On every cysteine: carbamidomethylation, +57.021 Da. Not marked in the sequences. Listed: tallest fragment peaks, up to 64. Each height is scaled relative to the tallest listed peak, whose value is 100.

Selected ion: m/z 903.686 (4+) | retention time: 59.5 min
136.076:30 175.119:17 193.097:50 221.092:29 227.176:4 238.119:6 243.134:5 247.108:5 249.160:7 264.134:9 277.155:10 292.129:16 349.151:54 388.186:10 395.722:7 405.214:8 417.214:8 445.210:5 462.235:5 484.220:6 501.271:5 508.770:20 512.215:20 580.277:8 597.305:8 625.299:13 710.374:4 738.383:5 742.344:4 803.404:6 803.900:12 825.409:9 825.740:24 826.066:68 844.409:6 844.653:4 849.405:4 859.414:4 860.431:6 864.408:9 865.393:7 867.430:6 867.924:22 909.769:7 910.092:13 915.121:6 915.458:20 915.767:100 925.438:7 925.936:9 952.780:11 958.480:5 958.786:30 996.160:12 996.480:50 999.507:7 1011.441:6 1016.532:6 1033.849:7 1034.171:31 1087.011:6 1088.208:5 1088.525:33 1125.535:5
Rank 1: GYQYLLEPGDFRHWN(+0.98)EWGAFQPQ(+0.98)MQSLRR, probability 55%; GYQYLLEPGDFRHWNEWGAFQPQ(+0.98)MQSLRR selected as M+1, probability 20%; GYQYLLEPGDFRHWN(+0.98)EWGAFQPQMQ(+0.98)SLRR, probability 20%
Protein: Beta-crystallin B1 (CRYBB1, P53674)
Fragment annotation, taking the likeliest candidate:
136.076 30 imm Y
175.119 17 y1
193.097 50 a2
221.092 29 b2
227.176 4 LL internal
238.119 6 ?
243.134 5 LE internal
247.108 5 ?
249.160 7 YL-CO internal
264.134 9 YQ-CO internal
277.155 10 YL internal
292.129 16 YQ internal
349.151 54 b3
388.186 10 ?
395.722 7 y6^2
405.214 8 QYL internal
417.214 8 ?
445.210 5 ?
462.235 5 ?
484.220 6 a4
501.271 5 ?
508.770 20 y8^2
512.215 20 b4
580.277 8 ?
597.305 8 a5
625.299 13 b5
710.374 4 ?
738.383 5 b6
742.344 4 ?
803.404 6 y13^2
803.900 12 y13^2 iso1
825.409 9 ?
825.740 24 ?
826.066 68 y19^3
844.409 6 ?
844.653 4 ?
849.405 4 ?
859.414 4 y14-NH3^2
860.431 6 ?
864.408 9 y20^3
865.393 7 ?
867.430 6 b7
867.924 22 y14^2
909.769 7 ?
910.092 13 ?
915.121 6 ?
915.458 20 ?
915.767 100 y22^3
925.438 7 y15^2
925.936 9 y15^2 iso1
952.780 11 ?
958.480 5 ?
958.786 30 y23^3
996.160 12 ?
996.480 50 y24^3
999.507 7 y8-NH3
1011.441 6 ?
1016.532 6 y8
1033.849 7 ?
1034.171 31 y25^3
1087.011 6 y17^2
1088.208 5 ?
1088.525 33 y26^3
1125.535 5 ?

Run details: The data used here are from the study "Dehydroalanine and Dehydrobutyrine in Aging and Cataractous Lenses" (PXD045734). The origin of the sample is Homo sapiens. Recorded for this sample: material: lens fiber cells; extract: urea-soluble fraction; lens region: inner nucleus. Cleaved with trypsin. For these measurements the instrument was Q Exactive and fragmentation was done by HCD.